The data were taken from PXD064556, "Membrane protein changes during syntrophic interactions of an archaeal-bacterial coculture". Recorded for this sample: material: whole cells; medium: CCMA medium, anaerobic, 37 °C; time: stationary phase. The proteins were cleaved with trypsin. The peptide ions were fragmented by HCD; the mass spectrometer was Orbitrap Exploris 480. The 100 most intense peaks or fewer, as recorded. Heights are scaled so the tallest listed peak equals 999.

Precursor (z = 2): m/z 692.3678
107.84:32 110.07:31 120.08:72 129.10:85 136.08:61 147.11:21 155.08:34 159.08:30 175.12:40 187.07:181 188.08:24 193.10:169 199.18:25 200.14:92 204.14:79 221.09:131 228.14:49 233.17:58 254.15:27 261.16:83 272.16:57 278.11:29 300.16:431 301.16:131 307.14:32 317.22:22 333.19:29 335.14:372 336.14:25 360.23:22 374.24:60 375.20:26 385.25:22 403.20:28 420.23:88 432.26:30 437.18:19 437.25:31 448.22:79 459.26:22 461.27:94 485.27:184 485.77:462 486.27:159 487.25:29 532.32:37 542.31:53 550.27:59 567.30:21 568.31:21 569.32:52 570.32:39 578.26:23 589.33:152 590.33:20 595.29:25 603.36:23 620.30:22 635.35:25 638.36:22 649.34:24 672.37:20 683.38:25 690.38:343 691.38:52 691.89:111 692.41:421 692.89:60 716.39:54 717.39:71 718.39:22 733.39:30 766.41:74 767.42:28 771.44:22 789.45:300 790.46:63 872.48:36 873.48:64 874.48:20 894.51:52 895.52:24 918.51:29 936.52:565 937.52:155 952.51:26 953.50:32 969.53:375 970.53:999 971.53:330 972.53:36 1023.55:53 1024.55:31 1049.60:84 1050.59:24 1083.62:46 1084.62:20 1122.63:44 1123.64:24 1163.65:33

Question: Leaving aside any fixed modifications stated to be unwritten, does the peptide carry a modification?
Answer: No, there is none to report.

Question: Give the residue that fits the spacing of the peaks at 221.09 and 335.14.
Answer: The difference is 114.05, which corresponds to asparagine (N), residue mass 114.04.

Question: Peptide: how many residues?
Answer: Number of residues: 14.

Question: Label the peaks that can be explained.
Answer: 120.08 [Imm-F]; 129.10 [y1-H2O]; 136.08 [Imm-Y]; 147.11 [y1]; 193.10 [a2]; 204.14 [y2]; 221.09 [b2]; 228.14 [GIG internal]; 307.14 [a3]; 317.22 [y3]; 335.14 [b3]; 336.14 [b3 isotope]; 374.24 [y4]; 375.20 [NIF internal]; 420.23 [a4]; 448.22 [b4]; 461.27 [y5]; 532.32 [y6]; 567.30 [a5]; 578.26 [b5-NH3]; 589.33 [y7]; 590.33 [y7 isotope]; 595.29 [b5]; 672.37 [y8-H2O]; 690.38 [y8]; 691.38 [y8 isotope]; 771.44 [y9-H2O]; 789.45 [y9]; 790.46 [y9 isotope]; 918.51 [y10-H2O]; 936.52 [y10]; 937.52 [y10 isotope]; 1049.60 [y11]; 1163.65 [y12]

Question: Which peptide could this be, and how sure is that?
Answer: GYNIFVTGASGIGK, very strong, 99%
Another precursor seems to contribute: LFVEKYLESVR (2+, m/z 691.89): 175.12 [y1]; 261.16 [b2]; 360.23 [b3]; 766.41 [y6]; 894.51 [y7]; 1023.55 [y8]; 1122.63 [y9]